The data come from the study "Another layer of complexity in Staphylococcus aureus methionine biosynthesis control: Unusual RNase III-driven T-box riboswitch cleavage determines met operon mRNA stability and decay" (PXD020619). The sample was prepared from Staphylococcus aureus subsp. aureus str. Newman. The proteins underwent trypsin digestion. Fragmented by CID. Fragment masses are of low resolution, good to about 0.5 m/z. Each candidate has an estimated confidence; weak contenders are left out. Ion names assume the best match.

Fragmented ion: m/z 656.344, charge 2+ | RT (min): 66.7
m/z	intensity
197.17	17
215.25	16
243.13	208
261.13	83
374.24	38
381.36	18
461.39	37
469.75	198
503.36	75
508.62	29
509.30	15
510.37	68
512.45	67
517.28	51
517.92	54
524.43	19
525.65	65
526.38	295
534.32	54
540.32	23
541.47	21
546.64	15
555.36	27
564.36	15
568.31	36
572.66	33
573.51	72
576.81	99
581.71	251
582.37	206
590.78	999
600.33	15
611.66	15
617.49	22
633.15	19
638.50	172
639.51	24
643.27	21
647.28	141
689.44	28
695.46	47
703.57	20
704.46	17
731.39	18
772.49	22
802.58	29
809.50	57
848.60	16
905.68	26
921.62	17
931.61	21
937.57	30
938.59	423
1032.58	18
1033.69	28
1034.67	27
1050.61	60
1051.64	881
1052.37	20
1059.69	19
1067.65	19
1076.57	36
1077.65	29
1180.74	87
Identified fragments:
mz,ion
261.13,y(2)
374.24,y(3)
503.36,y(4)
617.49,y(5)
802.58,y(7)
931.61,y(8)
381.36,b(3)
510.37,b(4)
695.46,b(6)
809.50,b(7)
938.59,b(8)
469.75,b(8)²⁺
1051.64,b(9)
526.38,b(9)²⁺
1180.74,b(10)
590.78,b(10)²⁺
243.13,y(2)-H2O
564.36,b(5)-NH3
1033.69,b(9)-H2O
647.28,parent-H2O²⁺
Ranking: {"R(+10)ITEANNEIEL": "99%"}
PTMs: a heavy SILAC label on R1
Formula: C48[13C]6H92N12[15N]4O21
Calculated monoisotopic mass: 1310.6706 Da
Explained intensity: 66%
Bond coverage: 7 of 10
Protein match: Transcriptional regulator SarA (sarA, A6QES8)
Location: 114-124
Protein's organism: Staphylococcus aureus
Measured neutral mass: 1310.673 Da